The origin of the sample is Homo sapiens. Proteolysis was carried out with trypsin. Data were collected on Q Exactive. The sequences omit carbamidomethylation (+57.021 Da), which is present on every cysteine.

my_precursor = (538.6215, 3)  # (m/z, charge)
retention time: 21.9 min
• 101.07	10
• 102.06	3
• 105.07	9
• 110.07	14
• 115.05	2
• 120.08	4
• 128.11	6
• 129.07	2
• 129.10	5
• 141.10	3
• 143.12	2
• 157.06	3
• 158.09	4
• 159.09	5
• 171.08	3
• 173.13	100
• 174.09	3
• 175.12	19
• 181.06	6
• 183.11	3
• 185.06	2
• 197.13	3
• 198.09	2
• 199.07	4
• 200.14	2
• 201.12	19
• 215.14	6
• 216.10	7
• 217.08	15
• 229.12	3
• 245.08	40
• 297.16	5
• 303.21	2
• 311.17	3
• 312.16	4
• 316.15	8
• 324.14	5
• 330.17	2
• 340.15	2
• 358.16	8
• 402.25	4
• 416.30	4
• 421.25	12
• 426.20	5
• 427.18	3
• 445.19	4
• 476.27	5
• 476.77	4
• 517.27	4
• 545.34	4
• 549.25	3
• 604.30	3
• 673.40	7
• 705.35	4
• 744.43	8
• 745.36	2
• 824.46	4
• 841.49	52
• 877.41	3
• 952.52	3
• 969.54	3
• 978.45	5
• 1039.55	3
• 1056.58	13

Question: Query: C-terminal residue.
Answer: Arginine, written R.

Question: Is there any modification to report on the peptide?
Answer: None to report.

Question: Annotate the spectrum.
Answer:
175.12,y1
303.21,y2
416.30,y3
545.34,y4
673.40,y5
744.43,y6
841.49,y7
421.25,y7++
969.54,y8
1056.58,y9
201.12,b2
316.15,b3
445.19,b4
158.09,y1-NH3
200.14,y3-NH3++
824.46,y7-NH3
952.52,y8-NH3
476.27,y8-H2O++
476.77,y8-NH3++
1039.55,y9-NH3
183.11,b2-H2O
427.18,b4-H2O
173.13,a2
198.09,internal-SQ-H2O
216.10,internal-SQ
217.08,internal-DE-CO
229.12,internal-LD
245.08,internal-DE
297.16,internal-QPA
312.16,internal-EIS-H2O
330.17,internal-EIS
340.15,internal-LDE-H2O
358.16,internal-LDE
426.20,internal-PAQE
101.07,imm(Q)
102.06,imm(E)

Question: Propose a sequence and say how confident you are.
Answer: SLDEISQPAQELKR (confident)
Likely co-fragmented peptide: NSLWHTGDTSDQVR (3+), giving y3 402.25, y4 517.27, y5 604.30, y6 705.35, y8 877.41, y9 978.45